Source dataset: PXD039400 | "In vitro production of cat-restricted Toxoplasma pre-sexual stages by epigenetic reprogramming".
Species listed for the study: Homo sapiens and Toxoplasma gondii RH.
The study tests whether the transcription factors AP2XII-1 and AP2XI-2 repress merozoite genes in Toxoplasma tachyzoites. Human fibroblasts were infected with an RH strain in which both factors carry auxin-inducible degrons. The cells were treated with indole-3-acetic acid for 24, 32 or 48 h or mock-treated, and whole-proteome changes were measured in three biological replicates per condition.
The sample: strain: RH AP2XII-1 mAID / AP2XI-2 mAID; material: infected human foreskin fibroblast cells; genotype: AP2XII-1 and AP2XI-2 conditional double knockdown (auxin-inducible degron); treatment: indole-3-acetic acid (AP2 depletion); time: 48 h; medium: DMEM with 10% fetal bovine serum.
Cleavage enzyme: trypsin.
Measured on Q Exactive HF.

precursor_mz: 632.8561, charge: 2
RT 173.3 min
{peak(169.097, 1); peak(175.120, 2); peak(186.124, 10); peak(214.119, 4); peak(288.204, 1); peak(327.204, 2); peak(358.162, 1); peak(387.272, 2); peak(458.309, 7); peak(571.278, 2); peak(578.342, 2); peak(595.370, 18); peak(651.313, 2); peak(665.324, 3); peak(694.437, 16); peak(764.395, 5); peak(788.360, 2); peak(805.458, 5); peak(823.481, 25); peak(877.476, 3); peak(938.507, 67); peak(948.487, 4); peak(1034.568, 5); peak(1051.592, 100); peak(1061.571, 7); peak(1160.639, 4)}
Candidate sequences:
- NVLDEVHAVLR: secure
Chemical formula: C55H93N17O17
Explained intensity: 88%
Cleavages seen: 9 of 10
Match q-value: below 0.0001
Annotated peaks: 175.120 y1; 186.124 a2; 214.119 b2; 288.204 y2; 327.204 b3; 358.162 int. LDE; 387.272 y3; 458.309 y4; 571.278 b5; 578.342 y5-NH3; 595.370 y5; 694.437 y6; 823.481 y7; 938.507 y8; 1034.568 y9-NH3; 1051.592 y9